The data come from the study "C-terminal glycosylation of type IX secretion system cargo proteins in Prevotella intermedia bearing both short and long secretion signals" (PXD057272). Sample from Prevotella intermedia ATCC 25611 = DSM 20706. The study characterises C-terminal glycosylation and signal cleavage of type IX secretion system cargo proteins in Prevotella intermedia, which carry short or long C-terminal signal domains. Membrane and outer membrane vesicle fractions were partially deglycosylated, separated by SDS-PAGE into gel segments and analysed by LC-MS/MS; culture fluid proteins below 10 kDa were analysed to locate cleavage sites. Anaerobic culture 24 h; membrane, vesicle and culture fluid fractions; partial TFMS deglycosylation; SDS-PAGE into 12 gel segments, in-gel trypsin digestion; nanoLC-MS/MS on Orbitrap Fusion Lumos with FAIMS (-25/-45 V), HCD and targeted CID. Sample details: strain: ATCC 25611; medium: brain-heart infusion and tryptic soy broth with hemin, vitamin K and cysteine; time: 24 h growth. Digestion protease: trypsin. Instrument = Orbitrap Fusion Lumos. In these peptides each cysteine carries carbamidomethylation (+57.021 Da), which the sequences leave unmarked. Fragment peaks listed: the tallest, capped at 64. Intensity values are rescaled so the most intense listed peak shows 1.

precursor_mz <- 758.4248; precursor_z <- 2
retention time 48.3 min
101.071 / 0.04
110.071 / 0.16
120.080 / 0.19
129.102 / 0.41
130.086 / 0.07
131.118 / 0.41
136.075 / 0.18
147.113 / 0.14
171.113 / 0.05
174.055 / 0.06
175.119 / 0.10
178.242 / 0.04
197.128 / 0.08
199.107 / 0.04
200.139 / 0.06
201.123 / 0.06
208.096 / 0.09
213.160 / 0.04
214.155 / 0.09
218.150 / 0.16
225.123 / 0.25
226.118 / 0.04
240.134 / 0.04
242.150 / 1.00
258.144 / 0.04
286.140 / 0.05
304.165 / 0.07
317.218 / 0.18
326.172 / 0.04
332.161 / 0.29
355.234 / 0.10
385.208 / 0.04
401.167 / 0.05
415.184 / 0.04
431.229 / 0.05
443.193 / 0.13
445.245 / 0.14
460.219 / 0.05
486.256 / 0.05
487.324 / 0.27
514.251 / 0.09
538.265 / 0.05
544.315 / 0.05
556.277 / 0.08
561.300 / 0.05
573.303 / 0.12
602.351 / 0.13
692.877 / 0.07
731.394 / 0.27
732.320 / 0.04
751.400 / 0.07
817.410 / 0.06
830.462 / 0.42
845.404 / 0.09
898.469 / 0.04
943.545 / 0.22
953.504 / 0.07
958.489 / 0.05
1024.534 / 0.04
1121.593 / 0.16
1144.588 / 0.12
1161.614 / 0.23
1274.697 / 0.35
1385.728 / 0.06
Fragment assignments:
m/z 147.11: y(1)
m/z 218.15: y(2)
m/z 317.22: y(3)
m/z 487.32: y(5)
m/z 602.35: y(6)
m/z 731.39: y(7)
m/z 830.46: y(8)
m/z 943.55: y(9)
m/z 1161.61: y(10)
m/z 1274.70: y(11)
m/z 242.15: b(2)
m/z 355.23: b(3)
m/z 573.30: b(4)
m/z 129.10: y(1)-H2O
m/z 130.09: y(1)-NH3
m/z 200.14: y(2)-H2O
m/z 201.12: y(2)-NH3
m/z 1144.59: y(10)-NH3
m/z 1385.73: y(12)-NH3
m/z 692.88: y(12)-H2O(2+)
m/z 225.12: b(2)-NH3
m/z 556.28: b(4)-NH3
m/z 214.16: a(2)
m/z 171.11: int(GI)
m/z 213.16: int(IV)
m/z 286.14: int(DGI)
m/z 304.17: int(IW[+31.9898]-CO)
m/z 332.16: int(IW[+31.9898])
m/z 385.21: int(DGIV)
m/z 401.17: int(VEDG)
m/z 415.18: int(EDGI)
m/z 431.23: int(W[+31.9898]IV)
m/z 445.25: int(IW[+31.9898]I)
m/z 460.22: int(QIW[+31.9898])
m/z 544.32: int(IW[+31.9898]IV)
m/z 101.07: imm(Q)
Call: LQIW[+31.9898]IVEDGIVAK (good)
Modifications: dioxidation on W4; Chemical formula: C70H114N16O21; Matched intensity: 70%; Bonds covered: 10 of 12; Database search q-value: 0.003; Precursor neutral mass: 1514.835 Da; Stretches of unproven order: L1-Q2, G9-I10